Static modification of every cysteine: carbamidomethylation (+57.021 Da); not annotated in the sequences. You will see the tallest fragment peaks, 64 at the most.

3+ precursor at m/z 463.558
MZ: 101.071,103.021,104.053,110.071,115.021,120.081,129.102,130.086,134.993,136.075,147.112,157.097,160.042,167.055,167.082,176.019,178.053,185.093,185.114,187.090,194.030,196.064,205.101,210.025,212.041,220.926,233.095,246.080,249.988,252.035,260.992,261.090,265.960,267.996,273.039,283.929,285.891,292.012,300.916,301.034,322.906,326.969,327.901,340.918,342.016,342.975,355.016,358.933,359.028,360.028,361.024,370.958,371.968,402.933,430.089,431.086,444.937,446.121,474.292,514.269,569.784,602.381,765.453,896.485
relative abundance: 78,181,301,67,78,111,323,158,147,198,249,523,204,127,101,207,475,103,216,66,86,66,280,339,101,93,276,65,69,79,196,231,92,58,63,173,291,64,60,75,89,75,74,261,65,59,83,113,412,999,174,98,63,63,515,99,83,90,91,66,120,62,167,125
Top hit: TMEMMYKDVIK (confident, 99%)
Formula: C60H101N13O18S3
Monoisotopic mass: 1387.6550 Da
Explained intensity: 23%
Bonds covered: 7 of 10
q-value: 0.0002
Observed mass: 1387.652 Da
Order not shown by the fragments: T1-M2, D8-I10
Ions assigned: {"y1-H2O": 129.10, "immonium M": 104.05, "a2": 205.10, "b2": 233.10, "y1": 147.11, "immonium Y": 136.08, "y6": 765.45, "y1-NH3": 130.09, "y7": 896.49, "y9-H2O²⁺": 569.78, "y4": 474.29, "y8²⁺": 514.27, "y5": 602.38}

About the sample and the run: The biological source of the sample is Arabidopsis thaliana. Sample conditions: material: flowers, immunoprecipitated. Digestion enzyme: trypsin. Data acquired on Q Exactive.